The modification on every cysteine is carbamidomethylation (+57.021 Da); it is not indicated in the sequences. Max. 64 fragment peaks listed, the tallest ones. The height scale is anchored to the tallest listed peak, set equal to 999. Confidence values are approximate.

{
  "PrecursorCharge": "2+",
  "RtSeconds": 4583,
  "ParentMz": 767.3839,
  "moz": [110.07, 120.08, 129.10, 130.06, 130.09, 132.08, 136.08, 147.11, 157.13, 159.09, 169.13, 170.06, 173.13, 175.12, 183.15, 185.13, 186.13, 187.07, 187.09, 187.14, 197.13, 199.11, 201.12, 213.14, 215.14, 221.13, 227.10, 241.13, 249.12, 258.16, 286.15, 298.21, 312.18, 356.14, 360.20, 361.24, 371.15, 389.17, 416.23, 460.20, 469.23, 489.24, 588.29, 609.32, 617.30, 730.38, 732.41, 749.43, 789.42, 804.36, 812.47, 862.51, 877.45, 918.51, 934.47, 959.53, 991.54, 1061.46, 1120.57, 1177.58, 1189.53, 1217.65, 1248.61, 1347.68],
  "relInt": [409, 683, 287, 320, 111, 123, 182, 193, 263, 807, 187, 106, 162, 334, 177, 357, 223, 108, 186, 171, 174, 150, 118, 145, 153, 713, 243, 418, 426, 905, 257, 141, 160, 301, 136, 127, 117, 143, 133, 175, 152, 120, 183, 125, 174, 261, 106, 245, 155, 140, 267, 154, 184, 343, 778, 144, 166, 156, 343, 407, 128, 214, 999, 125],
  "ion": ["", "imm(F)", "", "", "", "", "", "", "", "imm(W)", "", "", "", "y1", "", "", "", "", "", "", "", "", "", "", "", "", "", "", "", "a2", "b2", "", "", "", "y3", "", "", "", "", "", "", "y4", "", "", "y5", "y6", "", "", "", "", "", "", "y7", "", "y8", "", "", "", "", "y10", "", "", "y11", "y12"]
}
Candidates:
1. WVAGWGFLQENAR [0.99]
Precursor error: +0.5 ppm; Explained intensity: 37%; Bonds covered: 10 of 12; Termini: one end was not made by the enzyme; Order not shown by the fragments: G4-W5, N11-A12

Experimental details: Species of origin: Ovis aries. Sample conditions: strain: hair sheep. Digestion was done with trypsin. Mass spectrometer: Q Exactive Plus.